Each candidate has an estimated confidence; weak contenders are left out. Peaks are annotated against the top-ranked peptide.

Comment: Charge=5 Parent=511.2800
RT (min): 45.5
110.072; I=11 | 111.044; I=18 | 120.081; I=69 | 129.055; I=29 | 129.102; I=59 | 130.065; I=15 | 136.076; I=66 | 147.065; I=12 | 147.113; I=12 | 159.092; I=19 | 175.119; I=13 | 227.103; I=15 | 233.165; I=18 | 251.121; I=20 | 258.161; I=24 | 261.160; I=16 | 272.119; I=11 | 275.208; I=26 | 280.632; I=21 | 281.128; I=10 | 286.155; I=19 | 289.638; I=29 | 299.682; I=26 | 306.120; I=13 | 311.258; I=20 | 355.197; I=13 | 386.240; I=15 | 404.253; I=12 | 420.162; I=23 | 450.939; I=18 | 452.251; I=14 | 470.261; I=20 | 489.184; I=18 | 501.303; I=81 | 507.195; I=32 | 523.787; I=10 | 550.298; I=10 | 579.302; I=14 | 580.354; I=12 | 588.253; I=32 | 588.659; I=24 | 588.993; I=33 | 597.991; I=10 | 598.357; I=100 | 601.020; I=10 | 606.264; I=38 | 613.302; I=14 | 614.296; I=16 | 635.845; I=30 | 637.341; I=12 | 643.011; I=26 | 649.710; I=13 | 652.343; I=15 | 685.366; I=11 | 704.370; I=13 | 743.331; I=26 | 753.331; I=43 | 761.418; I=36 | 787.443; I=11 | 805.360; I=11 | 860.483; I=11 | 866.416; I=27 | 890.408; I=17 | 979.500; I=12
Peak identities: 147.113 [y1+] | 275.208 [y2+] | 404.253 [y3+] | 501.303 [y4+] | 598.357 [y5+] | 299.682 [y5++] | 761.418 [y6+] | 860.483 [y7+] | 523.787 [y8++] | 787.443 [y13++] | 649.710 [y16+++] | 306.120 [b3+] | 420.162 [b4+] | 507.195 [b5+] | 606.264 [b6+] | 753.331 [b7+] | 866.416 [b8+] | 979.500 [b9+] | 704.370 [b13++] | 597.991 [b16+++] | 652.343 [b17+++] | 129.102 [y1-H2O+] | 386.240 [y3-H2O+] | 489.184 [b5-H2O+] | 588.253 [b6-H2O+] | 227.103 [int(PE)] | 233.165 [int(FL-CO)] | 258.161 [int(VW-CO)] | 261.160 [int(FL)] | 286.155 [int(VW)] | 355.197 [int(PEK)] | 452.251 [int(PPEK)] | 110.072 [imm. H] | 120.081 [imm. F] | 136.076 [imm. Y] | 159.092 [imm. W]
Peptide call: [-17.0265]-QGHNSVFLIKGDKVWVYPPEKK
Reliability: almost certain, 99%
Modified residues: cyclisation to pyroglutamate on the N-terminus | Elemental formula: C121H182N30O31 | Calculated mass: 2551.3587 Da | Explained intensity: 66% | Backbone bonds with an ion: 16 of 21 | Taxon: Homo sapiens | Measured neutral mass: 2551.364 Da | Order taken from the database: Q1-H3, K10-K13

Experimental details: This sample is of Homo sapiens origin. enzyme=trypsin. The method of fragmentation was HCD.